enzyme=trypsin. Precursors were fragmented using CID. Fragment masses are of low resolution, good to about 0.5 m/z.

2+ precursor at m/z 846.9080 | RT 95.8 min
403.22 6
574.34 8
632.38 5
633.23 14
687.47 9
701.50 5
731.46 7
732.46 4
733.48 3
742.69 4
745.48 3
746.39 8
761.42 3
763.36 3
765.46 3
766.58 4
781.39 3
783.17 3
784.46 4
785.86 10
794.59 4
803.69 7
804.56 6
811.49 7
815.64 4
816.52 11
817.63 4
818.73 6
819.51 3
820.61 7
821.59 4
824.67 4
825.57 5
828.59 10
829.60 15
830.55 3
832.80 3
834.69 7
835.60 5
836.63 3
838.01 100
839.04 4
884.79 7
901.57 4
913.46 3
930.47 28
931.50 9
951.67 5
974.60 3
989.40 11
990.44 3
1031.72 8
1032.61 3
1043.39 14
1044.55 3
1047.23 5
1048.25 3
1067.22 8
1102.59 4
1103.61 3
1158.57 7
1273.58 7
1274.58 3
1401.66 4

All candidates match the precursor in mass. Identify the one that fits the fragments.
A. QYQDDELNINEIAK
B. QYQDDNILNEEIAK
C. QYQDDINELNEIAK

The answer is C.

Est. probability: 0.99
Marked peaks:
| m/z | ion |
|---|---|
| 574.34 | y5 |
| 687.47 | y6 |
| 816.52 | y7 |
| 930.47 | y8 |
| 1043.39 | y9 |
| 1158.57 | y10 |
| 1273.58 | y11 |
| 1401.66 | y12 |
| 763.36 | b6 |
| 913.46 | y8-NH3 |
| 403.22 | b3-NH3 |
| 633.23 | b5-NH3 |
| 746.39 | b6-NH3 |
| 989.40 | b8-NH3 |
| 838.01 | parent-H2O++ |
| 817.63 | y7 iso1 |
| 931.50 | y8 iso1 |
| 990.44 | b8-NH3 iso1 |
| 1044.55 | y9 iso1 |
| 1274.58 | y11 iso1 |